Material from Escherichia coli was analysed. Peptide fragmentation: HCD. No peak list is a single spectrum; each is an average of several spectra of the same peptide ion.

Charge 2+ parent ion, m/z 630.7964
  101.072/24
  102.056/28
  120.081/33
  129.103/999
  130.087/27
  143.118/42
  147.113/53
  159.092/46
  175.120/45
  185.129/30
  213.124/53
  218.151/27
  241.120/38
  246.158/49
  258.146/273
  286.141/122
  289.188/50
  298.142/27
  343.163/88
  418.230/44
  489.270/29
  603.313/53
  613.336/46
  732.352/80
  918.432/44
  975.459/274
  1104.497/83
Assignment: [Carbamidomethyl]-VEGWENAEAAK (prob. 0.95)
Modified residues: carbamidomethylation on the N-terminus | Molecular formula: C54H81N15O20 | Theoretical neutral mass: 1259.5782 Da | Protein's organism: Escherichia coli
Ion assignments: {"a1": 129.10, "y9": 975.46, "a2": 258.15, "b2": 286.14, "b3": 343.16, "y10": 1104.50, "y7": 732.35, "y1": 147.11, "y6": 603.31, "y3": 289.19, "Imm-W": 159.09, "y4": 418.23, "y8": 918.43, "y5": 489.27, "Imm-E": 102.06, "y2": 218.15, "y1-NH3": 130.09}